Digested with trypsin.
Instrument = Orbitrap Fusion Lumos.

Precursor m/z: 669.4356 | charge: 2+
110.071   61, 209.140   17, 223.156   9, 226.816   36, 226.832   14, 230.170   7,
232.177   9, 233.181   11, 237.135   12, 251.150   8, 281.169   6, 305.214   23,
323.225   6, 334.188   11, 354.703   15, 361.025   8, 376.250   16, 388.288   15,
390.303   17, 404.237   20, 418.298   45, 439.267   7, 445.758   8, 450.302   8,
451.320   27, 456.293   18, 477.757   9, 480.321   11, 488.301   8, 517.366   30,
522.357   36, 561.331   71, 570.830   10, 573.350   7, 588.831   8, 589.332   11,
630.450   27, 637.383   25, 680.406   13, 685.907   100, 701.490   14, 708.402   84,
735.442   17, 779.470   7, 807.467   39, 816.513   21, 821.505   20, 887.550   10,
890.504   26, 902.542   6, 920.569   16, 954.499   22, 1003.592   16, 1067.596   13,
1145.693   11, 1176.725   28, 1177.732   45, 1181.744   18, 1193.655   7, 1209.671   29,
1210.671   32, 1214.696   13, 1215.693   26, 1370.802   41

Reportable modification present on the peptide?
The answer is yes: a TMTpro tag on the N-terminus and a TMTpro tag on K7.

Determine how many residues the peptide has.
The peptide has 7 residues.

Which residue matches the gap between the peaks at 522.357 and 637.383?
Observed difference: 115.026. Matching residue: aspartate (D). Residue mass: 115.027.

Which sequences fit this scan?
[TMTpro]-LVLADAK[TMTpro]
Match confidence: 90%
Other candidates: [TMTpro]-IVLADAK[TMTpro] (confidence 5%)
The I/L forms fit the peaks equally well.

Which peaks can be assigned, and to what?
305.214 -> tag ion, 390.303 -> a1+, 418.298 -> b1+, 451.320 -> y1+, 517.366 -> b2+, 522.357 -> y2+, 630.450 -> b3+, 637.383 -> y3+, 701.490 -> b4+, 816.513 -> b5+, 821.505 -> y5+, 887.550 -> b6+, 920.569 -> y6+
Looks chimeric with: [TMTpro]-AGQFVM[Oxidation]LHVPQGEAK[TMTpro]PALR, charge 4, m/z 669.13; its peaks: 456.293 -> y4+, 561.331 -> b3+, 708.402 -> b4+, 807.467 -> b5+, 954.499 -> b6+, 1145.693 -> y8+, 1370.802 -> y10+